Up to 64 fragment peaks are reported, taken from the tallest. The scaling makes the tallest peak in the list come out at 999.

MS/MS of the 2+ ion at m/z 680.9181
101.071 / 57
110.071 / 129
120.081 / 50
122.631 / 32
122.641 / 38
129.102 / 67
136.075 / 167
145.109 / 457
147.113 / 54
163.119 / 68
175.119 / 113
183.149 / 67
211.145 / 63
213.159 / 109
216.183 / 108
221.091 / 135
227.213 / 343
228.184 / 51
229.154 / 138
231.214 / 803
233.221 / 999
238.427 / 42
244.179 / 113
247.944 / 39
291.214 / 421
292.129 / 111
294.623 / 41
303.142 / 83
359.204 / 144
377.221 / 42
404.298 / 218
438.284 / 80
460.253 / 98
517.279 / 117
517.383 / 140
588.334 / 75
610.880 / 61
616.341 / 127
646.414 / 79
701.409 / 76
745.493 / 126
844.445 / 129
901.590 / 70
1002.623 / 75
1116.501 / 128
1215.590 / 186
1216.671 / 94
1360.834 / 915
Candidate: [+144.1021]-VDTGVVELLK[+144.1021] - confident
Formula: C56[13C]6H109N13[15N]2O18
Error: -0.0 ppm
Bonds covered: 9 of 9
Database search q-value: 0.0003
Precursor neutral mass: 1359.822 Da
Residues whose order the peaks leave open: none
Assigned peaks: 291.214 is y_1; 404.298 is y_2; 517.383 is y_3; 646.414 is y_4; 745.493 is y_5; 901.590 is y_7; 1002.623 is y_8; 244.179 is b_1; 359.204 is b_2; 460.253 is b_3; 517.279 is b_4; 616.341 is b_5; 844.445 is b_7; 216.183 is a_1; 1360.834 is precursor; 145.109 is cleaved tag

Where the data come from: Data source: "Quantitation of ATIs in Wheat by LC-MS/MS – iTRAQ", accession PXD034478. The study covers Triticum aestivum and Triticum turgidum subsp. durum. Experimental condition: material: wholemeal flour (grain); extract: total extractable protein (50% 1-propanol, Tris-HCl, DTT), tryptic peptides; itraq mix: control cultivar (114, 116) and ATI-silenced line (115, 117). Proteins were digested with trypsin. Recorded on Q Exactive HF.